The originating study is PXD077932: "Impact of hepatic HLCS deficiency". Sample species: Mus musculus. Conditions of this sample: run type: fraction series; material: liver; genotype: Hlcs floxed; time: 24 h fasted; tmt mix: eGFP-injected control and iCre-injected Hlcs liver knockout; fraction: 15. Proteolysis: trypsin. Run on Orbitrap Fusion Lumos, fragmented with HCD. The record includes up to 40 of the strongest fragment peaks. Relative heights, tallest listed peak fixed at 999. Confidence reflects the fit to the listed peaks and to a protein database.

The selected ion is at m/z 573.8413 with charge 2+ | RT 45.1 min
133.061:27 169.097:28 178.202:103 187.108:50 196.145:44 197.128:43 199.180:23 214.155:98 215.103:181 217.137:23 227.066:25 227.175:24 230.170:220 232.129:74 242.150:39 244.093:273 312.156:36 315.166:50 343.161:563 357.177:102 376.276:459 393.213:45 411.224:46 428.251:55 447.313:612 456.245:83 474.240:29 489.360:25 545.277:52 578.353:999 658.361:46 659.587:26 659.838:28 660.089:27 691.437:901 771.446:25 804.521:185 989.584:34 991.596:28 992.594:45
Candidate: DQVLMALK[+229.1629] - low / DQVMLALK[+229.1629] - very low
Two adjacent residues could be the other way round.
Neutral mass: 1145.668 Da
Identified fragments (best match): {"b2-NH3": 227.07, "cleaved tag": 230.17, "b2": 244.09, "a3": 315.17, "b3": 343.16, "y1": 376.28, "a4": 428.25, "b4": 456.25, "y2": 489.36, "y4": 691.44, "y5": 804.52}